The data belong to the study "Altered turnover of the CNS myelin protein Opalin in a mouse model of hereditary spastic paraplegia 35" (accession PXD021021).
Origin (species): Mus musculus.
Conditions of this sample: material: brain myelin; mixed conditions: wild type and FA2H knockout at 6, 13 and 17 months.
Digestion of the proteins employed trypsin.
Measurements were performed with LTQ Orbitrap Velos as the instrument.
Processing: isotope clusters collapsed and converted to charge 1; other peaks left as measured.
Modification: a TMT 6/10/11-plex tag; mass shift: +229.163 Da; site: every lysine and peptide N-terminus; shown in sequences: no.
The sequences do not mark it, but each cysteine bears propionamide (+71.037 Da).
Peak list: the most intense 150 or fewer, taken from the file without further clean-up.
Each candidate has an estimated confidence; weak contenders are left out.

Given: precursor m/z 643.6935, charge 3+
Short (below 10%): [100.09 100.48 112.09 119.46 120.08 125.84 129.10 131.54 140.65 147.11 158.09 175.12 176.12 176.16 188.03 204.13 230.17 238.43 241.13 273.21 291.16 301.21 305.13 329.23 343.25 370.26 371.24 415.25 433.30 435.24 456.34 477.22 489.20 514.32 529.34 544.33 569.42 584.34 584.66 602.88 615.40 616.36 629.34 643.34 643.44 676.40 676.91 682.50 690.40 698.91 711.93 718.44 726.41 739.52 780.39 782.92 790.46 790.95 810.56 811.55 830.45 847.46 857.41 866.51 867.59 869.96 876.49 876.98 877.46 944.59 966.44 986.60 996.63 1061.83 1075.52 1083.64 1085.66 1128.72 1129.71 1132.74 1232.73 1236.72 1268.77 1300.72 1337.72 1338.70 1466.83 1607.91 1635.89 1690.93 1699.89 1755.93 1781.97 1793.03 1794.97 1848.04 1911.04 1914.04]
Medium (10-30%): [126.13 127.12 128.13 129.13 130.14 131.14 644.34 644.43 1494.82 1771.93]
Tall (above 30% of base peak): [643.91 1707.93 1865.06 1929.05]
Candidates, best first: {"ANVDKVFFDLM(+15.99)R": 0.99}
Calculated monoisotopic mass: 1928.0595 Da
Intensity explained: 38%
Bond coverage: 10 of 11
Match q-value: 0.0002
Measured neutral mass: 1928.059 Da
Ion assignments: 175.12 is y1+, 435.24 is y3+, 1300.72 is y8+, 301.21 is b1+, 415.25 is b2+, 629.34 is b4+, 986.60 is b5+, 1085.66 is b6+, 1232.73 is b7+, 690.40 is b8++, 1494.82 is b9+, 1607.91 is b10+, 158.09 is y1-NH3+, 305.13 is y2-NH3+, 371.24 is y3-CH4SO+, 1236.72 is y8-CH4SO+, 273.21 is a1+, 1466.83 is a9+, 1929.05 is prec+, 112.09 is R-NH3 immonium, 120.08 is F immonium, 230.17 is tag ion, 126.13 is tag reporter, 127.12 is tag reporter, 128.13 is tag reporter, 129.13 is tag reporter, 130.14 is tag reporter, 131.14 is tag reporter